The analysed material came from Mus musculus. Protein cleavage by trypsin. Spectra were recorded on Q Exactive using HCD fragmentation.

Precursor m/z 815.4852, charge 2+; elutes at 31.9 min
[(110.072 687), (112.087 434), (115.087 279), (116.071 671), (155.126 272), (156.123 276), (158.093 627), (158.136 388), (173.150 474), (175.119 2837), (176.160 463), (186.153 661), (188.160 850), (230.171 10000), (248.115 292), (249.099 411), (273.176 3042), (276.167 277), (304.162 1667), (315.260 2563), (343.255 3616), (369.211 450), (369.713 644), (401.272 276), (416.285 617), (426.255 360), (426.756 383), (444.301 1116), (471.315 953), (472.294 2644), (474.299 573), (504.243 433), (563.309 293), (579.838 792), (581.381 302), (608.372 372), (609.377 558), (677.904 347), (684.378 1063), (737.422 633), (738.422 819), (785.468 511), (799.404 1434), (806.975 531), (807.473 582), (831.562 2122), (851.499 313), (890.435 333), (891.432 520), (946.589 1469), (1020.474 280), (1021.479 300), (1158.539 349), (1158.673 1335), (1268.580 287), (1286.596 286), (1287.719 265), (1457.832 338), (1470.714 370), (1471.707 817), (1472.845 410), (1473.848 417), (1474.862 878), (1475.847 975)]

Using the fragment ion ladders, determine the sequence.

The neutral mass calculated from the precursor m/z 815.4852 and charge 2+ is 1628.956 Da.

y ladder, read from the C-terminal end, beginning with water plus a proton (19.018):
y1 175.119: +156.101 = R
y2 276.167: +101.048 = T
y4 474.299: +198.132 = tentatively V + V
y5 831.562: +357.263 = K(+229.16)
y6 946.589: +115.027 = D
y8 1158.673: +212.084 = perhaps D + P (order unknown)
y9 1287.719: +129.046 = E
How far from the last y ion to MH+? 342.24 = L/I with the terminal +229.16

b ladder from the N-terminus, baseline proton = 1.007:
b1 343.255: +342.248 = L/I with the terminal +229.16
b2 472.294: +129.039 = E
b4 684.378: +212.084 = perhaps D + P (order unknown)
b5 799.404: +115.026 = D

Combined: (+229.16)-LE(212.084 Da)DK(+229.16)(198.132 Da)TR. These steps give only the mass of each gap. L stands for leucine or isoleucine, which have the same mass.

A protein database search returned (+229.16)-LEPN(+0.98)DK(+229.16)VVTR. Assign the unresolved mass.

212.084 Da is PN(+0.98), whose residues add up to 212.080.
198.132 Da is VV, whose residues add up to 198.137.
Whole peptide: calculated 1628.950 Da, measured 1628.956.

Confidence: 99%
Annotation:
imm R-NH3 112.087
y1-NH3 158.093
y1 175.119
tag ion 230.171
y2 276.167
a1 315.260
b1 343.255
y5++ 416.285
a2 444.301
b2 472.294
y4 474.299
y8++ 579.838
b8++ 677.904
b4 684.378
b5 799.404
precursor-NH3++ 806.975
precursor-NH3++ isotope 807.473
y5 831.562
y6 946.589
y8 1158.673
y9 1287.719